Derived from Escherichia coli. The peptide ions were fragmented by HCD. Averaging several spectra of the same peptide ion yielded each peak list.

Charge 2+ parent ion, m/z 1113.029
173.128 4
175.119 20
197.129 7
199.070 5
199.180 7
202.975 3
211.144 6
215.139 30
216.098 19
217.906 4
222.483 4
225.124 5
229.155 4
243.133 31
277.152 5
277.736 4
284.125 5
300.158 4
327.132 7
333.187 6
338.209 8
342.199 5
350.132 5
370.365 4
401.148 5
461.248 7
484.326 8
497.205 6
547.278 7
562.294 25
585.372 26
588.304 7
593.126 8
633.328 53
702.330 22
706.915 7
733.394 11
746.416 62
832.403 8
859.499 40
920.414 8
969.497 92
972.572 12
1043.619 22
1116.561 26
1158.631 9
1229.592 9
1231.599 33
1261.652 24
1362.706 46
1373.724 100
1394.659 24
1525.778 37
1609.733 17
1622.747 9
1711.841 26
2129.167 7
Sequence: LNGDNGEYTCDALIIATGASAR, probability 99%
PTMs: none
Chemical formula: C92H149N27O35S
Monoisotopic mass: 2224.0430 Da
Intensity explained: 43%
Backbone bonds with an ion: 14 of 21
Source protein: Thioredoxin reductase (trxB, P0A9P4)
Species: Escherichia coli
Residues the ladder does not order: L1-N5, G6-E7, G18-A19, S20-A21
Labelled peaks: 175.119 is y1, 216.098 is internal GAS, 300.158 is internal DAL, 333.187 is y3, 350.132 is internal GEY, 401.148 is internal NGDN, 461.248 is y5, 497.205 is b5-NH3, 562.294 is y6, 633.328 is y7, 746.416 is y8, 859.499 is y9, 972.572 is y10, 1043.619 is y11, 1158.631 is y12, 1261.652 is y13, 1362.706 is y14, 1525.778 is y15, 1711.841 is y17